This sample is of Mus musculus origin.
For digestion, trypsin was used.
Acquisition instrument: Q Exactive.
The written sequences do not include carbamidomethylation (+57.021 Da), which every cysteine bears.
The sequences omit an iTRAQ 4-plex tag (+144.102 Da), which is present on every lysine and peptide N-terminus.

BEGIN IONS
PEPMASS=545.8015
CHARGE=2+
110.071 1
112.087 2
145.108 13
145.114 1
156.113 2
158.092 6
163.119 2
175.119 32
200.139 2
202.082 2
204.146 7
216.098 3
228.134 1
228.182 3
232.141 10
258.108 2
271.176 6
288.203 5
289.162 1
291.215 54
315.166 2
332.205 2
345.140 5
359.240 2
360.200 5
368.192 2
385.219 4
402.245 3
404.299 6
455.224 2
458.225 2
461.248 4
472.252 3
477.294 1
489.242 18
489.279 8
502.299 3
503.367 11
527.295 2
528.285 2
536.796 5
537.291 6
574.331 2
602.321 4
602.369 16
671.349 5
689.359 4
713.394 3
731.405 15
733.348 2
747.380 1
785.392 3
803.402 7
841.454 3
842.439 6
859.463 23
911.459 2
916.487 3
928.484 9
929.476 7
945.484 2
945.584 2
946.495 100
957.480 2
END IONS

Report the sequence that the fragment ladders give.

The precursor sits at m/z 545.8015 with charge 2+, so the neutral mass is 1089.588 Da.

y ladder as read from the C-terminus, with water plus a proton (19.018) as the base:
y1 175.119: +156.101 = R
y2 288.203: +113.084 = L/I
y3 402.245: +114.042 = N
y4 489.279: +87.034 = S
y6 731.405: +242.126 = tentatively E + L/I, order unknown
y7 859.463: +128.058 = Q
Gap from the last y ion to MH+: 231.13 = S with the terminal +144.10

We read the b series from the N-terminus, starting from a proton (1.007):
b1 232.141: +231.134 = S with the terminal +144.10
b2 360.200: +128.059 = Q
b3 489.242: +129.042 = E
b4 602.321: +113.079 = L/I
b5 689.359: +87.038 = S
b6 803.402: +114.043 = N
b7 916.487: +113.085 = L/I
Final b -> MH+ less water: 156.10 = R

SQELSNLR matches; calculated mass 1089.590 Da. Caveat: nothing in these steps tells L from I.

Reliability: very strong
Labelled peaks: 112.09 R-17 immonium, 145.11 whole tag, 158.09 y1-17, 175.12 y1, 200.14 int(NL-28), 202.08 int(SN), 204.15 a1, 228.13 int(NL), 232.14 b1, 258.11 int(QE), 271.18 y2-17, 288.20 y2, 315.17 int(LSN), 332.21 a2, 360.20 b2, 385.22 y3-17, 402.25 y3, 458.23 int(QELS), 461.25 a3, 472.25 y4-17, 489.24 b3, 489.28 y4, 536.80 precursor-18^2, 537.29 precursor-17^2, 574.33 a4, 602.32 b4, 671.35 b5-18, 689.36 b5, 713.39 y6-18, 731.41 y6, 785.39 b6-18, 803.40 b6, 841.45 y7-18, 842.44 y7-17, 859.46 y7, 916.49 b7